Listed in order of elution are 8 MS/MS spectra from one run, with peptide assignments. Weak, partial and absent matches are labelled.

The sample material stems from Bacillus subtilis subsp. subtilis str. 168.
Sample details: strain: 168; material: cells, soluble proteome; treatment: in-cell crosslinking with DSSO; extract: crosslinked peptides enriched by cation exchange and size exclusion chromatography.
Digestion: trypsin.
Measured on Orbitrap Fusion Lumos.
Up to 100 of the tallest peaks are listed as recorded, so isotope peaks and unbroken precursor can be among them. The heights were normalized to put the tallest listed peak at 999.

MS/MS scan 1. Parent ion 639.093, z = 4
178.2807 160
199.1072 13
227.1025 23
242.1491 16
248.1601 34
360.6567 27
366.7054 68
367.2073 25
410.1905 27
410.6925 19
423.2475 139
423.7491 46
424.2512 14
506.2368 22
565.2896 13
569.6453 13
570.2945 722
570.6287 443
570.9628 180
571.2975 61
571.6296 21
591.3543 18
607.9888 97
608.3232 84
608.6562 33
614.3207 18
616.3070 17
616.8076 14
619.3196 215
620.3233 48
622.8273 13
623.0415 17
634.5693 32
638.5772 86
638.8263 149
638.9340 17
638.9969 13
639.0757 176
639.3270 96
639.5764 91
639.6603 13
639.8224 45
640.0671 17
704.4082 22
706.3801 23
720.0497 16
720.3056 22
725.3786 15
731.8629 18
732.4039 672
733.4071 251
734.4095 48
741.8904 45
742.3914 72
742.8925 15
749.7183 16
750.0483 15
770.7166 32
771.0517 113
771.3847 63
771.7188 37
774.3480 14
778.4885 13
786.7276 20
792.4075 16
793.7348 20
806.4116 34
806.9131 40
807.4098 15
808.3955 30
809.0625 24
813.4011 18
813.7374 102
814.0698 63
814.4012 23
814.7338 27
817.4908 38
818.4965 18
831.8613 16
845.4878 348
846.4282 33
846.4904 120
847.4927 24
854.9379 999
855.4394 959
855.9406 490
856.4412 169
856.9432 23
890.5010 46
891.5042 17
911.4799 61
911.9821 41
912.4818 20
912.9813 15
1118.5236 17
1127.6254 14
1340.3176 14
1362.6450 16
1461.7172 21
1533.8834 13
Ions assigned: y2 +TK (248.1601); y5 +LMV (591.3543); y6 +D (706.3801); y8 +AI (890.5010); y14^2 (741.8904); y15^2 +E (806.4116); y16^2 +P (854.9379); y16^3 (570.2945); y17^2 +I (911.4799); y17^3 (607.9888); b4 (506.2368); b5 +I (619.3196); b6 +I (732.4039); b6^2 (366.7054); b7 +I (845.4878); b7^2 (423.2475); y16-17^2 (846.4282); a6 (704.4082); a7 (817.4908); internal PE-28 (199.1072); internal PE (227.1025); b6^2 13C (367.2073); b7^2 13C (423.7491); b7^2 13C2 (424.2512); y16^3 13C (570.6287); y16^3 13C2 (570.9628); y16^3 13C3 (571.2975); y17^3 13C (608.3232); y17^3 13C2 (608.6562); b5 13C (620.3233); b6 13C (733.4071); b6 13C2 (734.4095); y14^2 13C (742.3914); y14^2 13C2 (742.8925); y15^2 13C (806.9131); y15^2 13C2 (807.4098); a7 13C (818.4965); b7 13C (846.4904); b7 13C2 (847.4927); y16^2 13C (855.4394); y16^2 13C2 (855.9406); y16^2 13C3 (856.4412); y8 13C (891.5042); y17^2 13C (911.9821); y17^2 13C2 (912.4818); y17^2 13C3 (912.9813)
Proposed peptide: RYADIIIPEGGQNHVAIDLMVTK (99%)

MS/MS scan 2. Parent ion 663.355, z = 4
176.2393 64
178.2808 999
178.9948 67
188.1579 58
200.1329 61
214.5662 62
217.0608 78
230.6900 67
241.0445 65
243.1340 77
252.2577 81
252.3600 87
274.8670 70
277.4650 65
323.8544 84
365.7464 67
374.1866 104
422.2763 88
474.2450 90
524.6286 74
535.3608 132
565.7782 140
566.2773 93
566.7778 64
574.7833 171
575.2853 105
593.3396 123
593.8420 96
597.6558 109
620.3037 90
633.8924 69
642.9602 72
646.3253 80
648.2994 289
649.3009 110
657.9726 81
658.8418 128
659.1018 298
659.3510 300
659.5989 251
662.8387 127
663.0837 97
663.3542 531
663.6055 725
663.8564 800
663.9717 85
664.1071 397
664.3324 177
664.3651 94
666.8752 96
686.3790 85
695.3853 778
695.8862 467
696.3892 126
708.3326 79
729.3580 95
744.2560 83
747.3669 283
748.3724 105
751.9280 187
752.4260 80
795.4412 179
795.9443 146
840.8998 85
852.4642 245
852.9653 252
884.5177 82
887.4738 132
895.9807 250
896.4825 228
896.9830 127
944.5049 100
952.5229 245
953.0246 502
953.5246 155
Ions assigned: y3 +FKK (422.2763); y4 +I (535.3608); y11^2 (593.3396); y12^2 +F (666.8752); y13^2 +G (695.3853); y14^2 +L (751.9280); y15^2 +S (795.4412); y16^2 +N (852.4642); y17^2 +S (895.9807); y17^3 (597.6558); y18^2 +L (952.5229); b5 (648.2994); b6 +V (747.3669); y13-18^2 (686.3790); y17-17^2 (887.4738); b6-18 (729.3580); a5 (620.3037); precursor-17^4 (659.1018); precursor^4 (663.3542); internal EL (243.1340); y11^2 13C (593.8420); b5 13C (649.3009); precursor-17^4 13C (659.3510); precursor-17^4 13C2 (659.5989); precursor^4 13C (663.6055); precursor^4 13C2 (663.8564); precursor^4 13C3 (664.1071); y13^2 13C (695.8862); y13^2 13C2 (696.3892); b6 13C (748.3724); y14^2 13C (752.4260); y15^2 13C (795.9443); y16^2 13C (852.9653); y17^2 13C (896.4825); y17^2 13C2 (896.9830); y18^2 13C (953.0246); y18^2 13C2 (953.5246)
Proposed peptide: QELNYVLSNSLGFGGHNATLIFKK (90%)

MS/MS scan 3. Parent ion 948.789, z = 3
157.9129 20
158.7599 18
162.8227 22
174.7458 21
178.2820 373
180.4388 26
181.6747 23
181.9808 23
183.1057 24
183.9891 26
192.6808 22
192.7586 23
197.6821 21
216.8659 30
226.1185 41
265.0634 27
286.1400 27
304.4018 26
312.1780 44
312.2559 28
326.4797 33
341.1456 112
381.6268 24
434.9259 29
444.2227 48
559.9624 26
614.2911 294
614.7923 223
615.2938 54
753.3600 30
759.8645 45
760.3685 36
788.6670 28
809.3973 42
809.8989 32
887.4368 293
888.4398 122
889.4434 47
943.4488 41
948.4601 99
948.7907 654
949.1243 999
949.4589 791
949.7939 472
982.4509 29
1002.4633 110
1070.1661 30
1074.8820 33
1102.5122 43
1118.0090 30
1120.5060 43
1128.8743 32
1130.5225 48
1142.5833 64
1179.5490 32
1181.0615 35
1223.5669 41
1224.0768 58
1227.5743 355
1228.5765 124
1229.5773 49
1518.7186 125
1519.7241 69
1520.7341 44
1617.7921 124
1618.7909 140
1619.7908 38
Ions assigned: y2 +HR (312.1780); y7 (887.4368); y7^2 (444.2227); y8 +D (1002.4633); y9 +Q (1130.5225); y10 +P (1227.5743); y10^2 (614.2911); y21^2 (1223.5669); b3 +GLD (286.1400); b11 (1142.5833); b14 +NFD (1518.7186); b14^2 (759.8645); b15 +V (1617.7921); b15^2 (809.3973); precursor^3 (948.7907); internal PQ (226.1185); internal PQD (341.1456); y10^2 13C (614.7923); y10^2 13C2 (615.2938); b14^2 13C (760.3685); b15^2 13C (809.8989); y7 13C (888.4398); y7 13C2 (889.4434); precursor^3 13C (949.1243); precursor^3 13C2 (949.4589); precursor^3 13C3 (949.7939); y21^2 13C (1224.0768); y10 13C (1228.5765); y10 13C2 (1229.5773); b14 13C (1519.7241); b14 13C2 (1520.7341); b15 13C (1618.7909); b15 13C2 (1619.7908)
Proposed peptide: GLDISGVTHVYNFDVPQDPESYVHR (90%)

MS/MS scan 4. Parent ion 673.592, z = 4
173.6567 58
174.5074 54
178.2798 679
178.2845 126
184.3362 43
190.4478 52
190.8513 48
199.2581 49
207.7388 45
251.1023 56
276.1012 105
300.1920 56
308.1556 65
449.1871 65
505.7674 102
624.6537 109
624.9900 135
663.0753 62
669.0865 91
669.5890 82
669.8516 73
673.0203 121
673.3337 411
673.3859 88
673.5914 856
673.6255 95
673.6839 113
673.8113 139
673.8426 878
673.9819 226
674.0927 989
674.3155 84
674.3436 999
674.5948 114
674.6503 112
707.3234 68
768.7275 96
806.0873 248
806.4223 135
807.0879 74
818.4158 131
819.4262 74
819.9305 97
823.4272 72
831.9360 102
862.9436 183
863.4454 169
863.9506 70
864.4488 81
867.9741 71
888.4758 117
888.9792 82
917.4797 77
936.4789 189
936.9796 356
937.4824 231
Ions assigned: y10^2 (505.7674); y17^2 (862.9436); y18^2 +F (936.4789); y18^3 (624.6537); y23^3 (806.0873); b2 +TC[+71.0371] (276.1012); b6 (707.3234); precursor-18^4 (669.0865); precursor^4 (673.5914); y18^3 13C (624.9900); y23^3 13C (806.4223); y17^2 13C (863.4454); y17^2 13C2 (863.9506); y17^2 13C3 (864.4488); y18^2 13C (936.9796); y18^2 13C2 (937.4824)
Proposed peptide: TC[+71.0371]LGNFLFSGDDVLKPVHSLSGGEK (60%)

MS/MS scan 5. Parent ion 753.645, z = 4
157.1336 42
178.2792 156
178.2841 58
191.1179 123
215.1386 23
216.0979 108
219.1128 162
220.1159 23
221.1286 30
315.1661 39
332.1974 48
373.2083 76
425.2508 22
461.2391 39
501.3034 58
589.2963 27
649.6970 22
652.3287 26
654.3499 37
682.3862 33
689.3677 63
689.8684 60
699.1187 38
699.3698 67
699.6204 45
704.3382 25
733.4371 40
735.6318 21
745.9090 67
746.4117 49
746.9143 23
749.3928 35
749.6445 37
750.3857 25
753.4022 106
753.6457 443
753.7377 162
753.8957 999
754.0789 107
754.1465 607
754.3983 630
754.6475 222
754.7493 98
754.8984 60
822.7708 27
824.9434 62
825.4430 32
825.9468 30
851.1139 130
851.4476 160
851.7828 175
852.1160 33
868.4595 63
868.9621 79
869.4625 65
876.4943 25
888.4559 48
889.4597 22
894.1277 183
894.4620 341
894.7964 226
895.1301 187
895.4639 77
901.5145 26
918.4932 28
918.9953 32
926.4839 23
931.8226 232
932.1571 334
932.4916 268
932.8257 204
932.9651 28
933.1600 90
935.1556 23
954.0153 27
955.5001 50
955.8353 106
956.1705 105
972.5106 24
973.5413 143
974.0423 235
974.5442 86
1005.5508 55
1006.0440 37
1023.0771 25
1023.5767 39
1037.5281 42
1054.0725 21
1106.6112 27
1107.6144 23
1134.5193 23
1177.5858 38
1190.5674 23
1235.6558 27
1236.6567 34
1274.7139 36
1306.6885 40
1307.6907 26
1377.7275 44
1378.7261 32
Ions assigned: y3 +PEK (373.2083); y4 +K (501.3034); y9 (1106.6112); y10 +E (1235.6558); y11 +A (1306.6885); y12 +A (1377.7275); y12^2 (689.3677); y13^2 +L (745.9090); y15^2 +SA (824.9434); y16^2 +S (868.4595); y24^3 (851.1139); y25^3 +E (894.1277); y26^3 +I (931.8226); y26^4 (699.1187); y27^3 +A (955.5001); b2 +FA (219.1128); b3 +I (332.1974); b4 +E (461.2391); b11 (1177.5858); b11^2 (589.2963); a2 (191.1179); precursor-17^4 (749.3928); precursor^4 (753.6457); b2 13C (220.1159); y12^2 13C (689.8684); y26^4 13C (699.3698); y26^4 13C2 (699.6204); y13^2 13C (746.4117); y13^2 13C2 (746.9143); precursor-17^4 13C (749.6445); precursor^4 13C (753.8957); precursor^4 13C2 (754.1465); precursor^4 13C3 (754.3983); y15^2 13C (825.4430); y15^2 13C2 (825.9468); y24^3 13C (851.4476); y24^3 13C2 (851.7828); y24^3 13C3 (852.1160); y16^2 13C (868.9621); y16^2 13C2 (869.4625); y25^3 13C (894.4620); y25^3 13C2 (894.7964); y25^3 13C3 (895.1301); y26^3 13C (932.1571); y26^3 13C2 (932.4916); y26^3 13C3 (932.8257); y27^3 13C (955.8353); y27^3 13C2 (956.1705); y9 13C (1107.6144); y10 13C (1236.6567); y11 13C (1307.6907); y12 13C (1378.7261)
Proposed peptide: FAIESSDRVTAVSSALAAETYDLIKPEK (99%)

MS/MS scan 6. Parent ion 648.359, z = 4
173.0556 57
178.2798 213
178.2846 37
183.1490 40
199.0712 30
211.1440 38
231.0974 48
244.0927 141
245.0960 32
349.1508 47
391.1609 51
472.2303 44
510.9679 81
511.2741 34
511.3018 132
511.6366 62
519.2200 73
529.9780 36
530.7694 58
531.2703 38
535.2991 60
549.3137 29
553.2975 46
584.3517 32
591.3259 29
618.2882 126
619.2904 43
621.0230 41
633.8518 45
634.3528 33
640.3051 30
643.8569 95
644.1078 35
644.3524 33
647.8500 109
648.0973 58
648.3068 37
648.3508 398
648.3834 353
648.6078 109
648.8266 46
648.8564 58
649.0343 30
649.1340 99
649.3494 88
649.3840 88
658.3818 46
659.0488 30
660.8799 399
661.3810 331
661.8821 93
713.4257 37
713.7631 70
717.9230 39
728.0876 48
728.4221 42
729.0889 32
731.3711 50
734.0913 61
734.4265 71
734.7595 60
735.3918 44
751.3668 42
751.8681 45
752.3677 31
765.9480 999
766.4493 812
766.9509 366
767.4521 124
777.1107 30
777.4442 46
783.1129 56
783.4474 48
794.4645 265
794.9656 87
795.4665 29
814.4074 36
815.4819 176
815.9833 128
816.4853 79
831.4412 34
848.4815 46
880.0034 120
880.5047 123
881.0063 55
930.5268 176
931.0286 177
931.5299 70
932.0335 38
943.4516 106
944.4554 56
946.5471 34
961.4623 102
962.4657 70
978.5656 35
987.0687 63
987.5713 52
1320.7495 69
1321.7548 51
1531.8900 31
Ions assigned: y11 (1320.7495); y11^2 (660.8799); y13^2 +PI (765.9480); y13^3 (510.9679); y14^2 +V (815.4819); y15^2 +E (880.0034); y16^2 +T (930.5268); y17^2 +L (987.0687); y17^3 (658.3818); y20^3 +GAV (734.0913); y21^3 +F (783.1129); b2 +DG (173.0556); b3 +A (244.0927); b4 +F (391.1609); b6 +GA (519.2200); b7 +V (618.2882); b8 +L (731.3711); b10 +TE (961.4623); b9-18 (814.4074); b10-18 (943.4516); precursor-18^4 (643.8569); precursor-17^4 (644.1078); internal PI-28 (183.1490); internal PI (211.1440); internal TE (231.0974); b3 13C (245.0960); y13^3 13C (511.3018); y13^3 13C2 (511.6366); b7 13C (619.2904); y11^2 13C (661.3810); y11^2 13C2 (661.8821); y20^3 13C (734.4265); y20^3 13C2 (734.7595); y13^2 13C (766.4493); y13^2 13C2 (766.9509); y13^2 13C3 (767.4521); y21^3 13C (783.4474); y14^2 13C (815.9833); y14^2 13C2 (816.4853); y15^2 13C (880.5047); y15^2 13C2 (881.0063); y16^2 13C (931.0286); y16^2 13C2 (931.5299); y16^2 13C3 (932.0335); b10-18 13C (944.4554); b10 13C (962.4657); y17^2 13C (987.5713); y11 13C (1321.7548)
Proposed peptide: DGAFGAVLTEVPIPEIDKHEVLIK (90%)

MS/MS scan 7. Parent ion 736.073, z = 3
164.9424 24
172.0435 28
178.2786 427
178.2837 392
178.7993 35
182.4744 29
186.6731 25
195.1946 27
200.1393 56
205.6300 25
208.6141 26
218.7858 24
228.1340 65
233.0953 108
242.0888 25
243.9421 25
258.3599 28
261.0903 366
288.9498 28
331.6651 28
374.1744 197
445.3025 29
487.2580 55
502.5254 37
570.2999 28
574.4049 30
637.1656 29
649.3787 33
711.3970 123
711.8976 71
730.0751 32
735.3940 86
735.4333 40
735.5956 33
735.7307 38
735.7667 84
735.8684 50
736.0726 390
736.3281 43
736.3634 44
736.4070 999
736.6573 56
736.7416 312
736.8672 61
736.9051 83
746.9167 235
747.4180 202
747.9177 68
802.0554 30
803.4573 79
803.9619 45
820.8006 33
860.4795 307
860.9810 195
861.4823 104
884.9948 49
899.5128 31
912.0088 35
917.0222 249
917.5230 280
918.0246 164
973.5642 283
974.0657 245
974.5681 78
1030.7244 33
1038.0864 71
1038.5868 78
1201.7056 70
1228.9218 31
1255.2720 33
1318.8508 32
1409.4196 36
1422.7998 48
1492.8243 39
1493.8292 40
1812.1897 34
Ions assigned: y10 (1201.7056); y12^2 +GY (711.3970); y13 +A (1492.8243); y13^2 (746.9167); y14^2 +I (803.4573); y15^2 +N (860.4795); y16^2 +I (917.0222); y17^2 +I (973.5642); y17^3 (649.3787); y18^2 +E (1038.0864); b2 +ME (261.0903); b3 +I (374.1744); b4 +I (487.2580); a2 (233.0953); precursor-18^3 (730.0751); precursor^3 (736.0726); internal IN-28 (200.1393); internal IN (228.1340); y12^2 13C (711.8976); precursor^3 13C (736.4070); precursor^3 13C2 (736.7416); y13^2 13C (747.4180); y13^2 13C2 (747.9177); y14^2 13C (803.9619); y15^2 13C (860.9810); y15^2 13C2 (861.4823); y16^2 13C (917.5230); y16^2 13C2 (918.0246); y17^2 13C (974.0657); y17^2 13C2 (974.5681); y18^2 13C (1038.5868); y13 13C (1493.8292)
Proposed peptide: MEIINIAGYTEIEKLEIVK (90%)

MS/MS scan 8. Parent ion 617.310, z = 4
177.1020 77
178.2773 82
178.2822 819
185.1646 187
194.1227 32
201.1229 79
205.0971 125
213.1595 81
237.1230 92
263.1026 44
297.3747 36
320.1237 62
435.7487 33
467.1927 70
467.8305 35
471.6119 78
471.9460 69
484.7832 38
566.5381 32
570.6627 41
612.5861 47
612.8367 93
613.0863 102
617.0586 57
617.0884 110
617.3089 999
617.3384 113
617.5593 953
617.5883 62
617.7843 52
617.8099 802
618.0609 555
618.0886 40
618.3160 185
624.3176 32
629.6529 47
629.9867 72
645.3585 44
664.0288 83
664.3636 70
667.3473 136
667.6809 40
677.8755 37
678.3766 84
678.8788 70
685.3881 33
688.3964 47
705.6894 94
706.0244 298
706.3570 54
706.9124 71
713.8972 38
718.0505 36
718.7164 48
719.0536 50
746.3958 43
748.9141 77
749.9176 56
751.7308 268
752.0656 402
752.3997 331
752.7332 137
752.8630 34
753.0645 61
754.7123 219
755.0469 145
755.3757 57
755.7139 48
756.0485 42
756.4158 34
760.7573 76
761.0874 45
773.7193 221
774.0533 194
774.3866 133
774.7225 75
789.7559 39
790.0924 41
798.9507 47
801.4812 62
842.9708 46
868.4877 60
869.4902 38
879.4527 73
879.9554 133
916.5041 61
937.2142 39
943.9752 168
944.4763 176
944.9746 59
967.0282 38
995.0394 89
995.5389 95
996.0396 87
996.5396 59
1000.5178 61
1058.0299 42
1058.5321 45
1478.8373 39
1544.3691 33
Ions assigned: no assignments
Proposed peptide: unknown